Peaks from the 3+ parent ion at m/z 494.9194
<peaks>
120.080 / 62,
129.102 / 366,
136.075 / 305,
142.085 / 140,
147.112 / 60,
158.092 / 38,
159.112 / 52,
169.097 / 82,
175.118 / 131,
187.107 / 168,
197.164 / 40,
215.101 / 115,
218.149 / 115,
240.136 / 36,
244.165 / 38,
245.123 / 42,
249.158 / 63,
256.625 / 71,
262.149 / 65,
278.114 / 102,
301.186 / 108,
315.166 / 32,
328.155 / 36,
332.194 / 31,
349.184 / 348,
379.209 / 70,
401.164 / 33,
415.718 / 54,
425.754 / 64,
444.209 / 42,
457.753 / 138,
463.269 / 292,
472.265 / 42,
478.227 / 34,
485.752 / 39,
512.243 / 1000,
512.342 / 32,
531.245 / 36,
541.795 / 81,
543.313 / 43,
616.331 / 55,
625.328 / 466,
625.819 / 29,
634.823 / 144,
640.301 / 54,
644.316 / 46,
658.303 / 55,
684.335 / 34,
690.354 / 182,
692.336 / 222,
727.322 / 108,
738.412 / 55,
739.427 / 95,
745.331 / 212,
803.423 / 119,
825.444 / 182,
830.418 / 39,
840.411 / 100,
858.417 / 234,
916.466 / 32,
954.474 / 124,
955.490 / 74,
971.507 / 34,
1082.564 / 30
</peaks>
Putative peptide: VN[Deamidated]GEKESIIYSSR (confidence 99%)
Mods: deamidation on N2; Elemental formula: C63H103N17O24; Mass error: +0.1 ppm; Intensity explained: 61%; Backbone bonds with an ion: 11 of 12; Residues whose order the peaks leave open: G3-E4
Ion assignments: Imm-Y at 136.075, y1-NH3 at 158.092, y1 at 175.118, a2 at 187.107, b2 at 215.101, y2-NH3 at 245.123, y4²⁺ at 256.625, y2 at 262.149, int GEK at 315.166, y3 at 349.184, b4 at 401.164, int GEKE at 444.209, y4 at 512.243, y9²⁺ at 541.795, y5 at 625.328, y11-H2O²⁺ at 625.819, y11²⁺ at 634.823, b6 at 658.303, y12²⁺ at 692.336, b7-H2O at 727.322, y6 at 738.412, b7 at 745.331, y7 at 825.444, a8 at 830.418, b8-H2O at 840.411, b8 at 858.417, y8 at 954.474, b9 at 971.507, y9 at 1082.564

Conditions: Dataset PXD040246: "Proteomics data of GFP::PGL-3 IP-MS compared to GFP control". Organism of origin: Caenorhabditis elegans. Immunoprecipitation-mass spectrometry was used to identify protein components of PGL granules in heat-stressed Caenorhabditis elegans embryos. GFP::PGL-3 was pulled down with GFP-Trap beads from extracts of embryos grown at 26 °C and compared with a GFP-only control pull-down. Sample conditions: material: embryos; treatment: heat stress (26 °C); extract: GFP-Trap immunoprecipitation. Digestion protease: trypsin. Run on Orbitrap Exploris 480, fragmented with HCD.